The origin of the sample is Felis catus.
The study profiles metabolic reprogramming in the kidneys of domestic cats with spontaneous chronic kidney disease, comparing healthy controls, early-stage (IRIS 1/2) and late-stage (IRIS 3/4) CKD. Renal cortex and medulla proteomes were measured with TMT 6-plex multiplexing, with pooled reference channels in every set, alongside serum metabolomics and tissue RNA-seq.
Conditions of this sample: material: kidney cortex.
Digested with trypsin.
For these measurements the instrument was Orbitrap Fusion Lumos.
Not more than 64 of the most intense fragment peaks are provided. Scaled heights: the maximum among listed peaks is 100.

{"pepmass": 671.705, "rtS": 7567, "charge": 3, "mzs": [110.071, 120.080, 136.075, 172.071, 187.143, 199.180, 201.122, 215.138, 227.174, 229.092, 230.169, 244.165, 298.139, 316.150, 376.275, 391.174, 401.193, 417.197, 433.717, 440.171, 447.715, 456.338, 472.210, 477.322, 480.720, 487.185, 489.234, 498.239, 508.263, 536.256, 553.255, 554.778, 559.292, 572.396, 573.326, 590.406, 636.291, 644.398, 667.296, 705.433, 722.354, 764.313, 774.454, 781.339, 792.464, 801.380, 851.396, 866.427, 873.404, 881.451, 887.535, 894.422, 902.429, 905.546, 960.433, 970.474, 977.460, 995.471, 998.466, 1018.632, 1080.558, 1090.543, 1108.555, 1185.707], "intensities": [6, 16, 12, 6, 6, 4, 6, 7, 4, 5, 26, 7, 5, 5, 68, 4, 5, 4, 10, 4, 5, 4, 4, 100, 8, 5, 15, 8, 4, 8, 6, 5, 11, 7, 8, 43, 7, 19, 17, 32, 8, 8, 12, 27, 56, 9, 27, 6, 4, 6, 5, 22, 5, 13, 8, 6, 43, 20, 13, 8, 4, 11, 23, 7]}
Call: NGGLGHMNITLLSDLTK(tmt)
Chance of being right: 99%
Other candidates: -
Modified residues: a TMT 6/10/11-plex tag on K17
Molecular formula: C84[13C]4H150N23[15N]O27S
Calculated monoisotopic mass: 2012.0928 Da
Protein match: Thioredoxin-dependent peroxide reductase, mitochondrial (PRDX3, A0ABI7WRS3)
Residues: 151-167
Taxon: Felis catus
Neutral mass: 2012.093 Da
Order taken from the database: N1-G2, L4-H6
Fragment ions:
imm. H: 110.071
b2: 172.071
internal IT-CO: 187.143
internal LL-CO: 199.180
internal LS: 201.122
internal IT: 215.138
internal LL: 227.174
b3: 229.092
tag ion: 230.169
internal LSD-H2O: 298.139
internal LSD: 316.150
y1: 376.275
b8²⁺: 391.174
internal SDLT: 417.197
internal GHMN: 440.171
b9²⁺: 447.715
y2: 477.322
b10-H2O²⁺: 489.234
b10²⁺: 498.239
a6: 508.263
b6: 536.256
b11²⁺: 554.778
y3-H2O: 572.396
y3: 590.406
b7: 667.296
y4: 705.433
b8-NH3: 764.313
y5-H2O: 774.454
b8: 781.339
y5: 792.464
a9: 866.427
y6-H2O: 887.535
b9: 894.422
y6: 905.546
b10-H2O: 977.460
b10: 995.471
y7: 1018.632
a11: 1080.558
b11-H2O: 1090.543
b11: 1108.555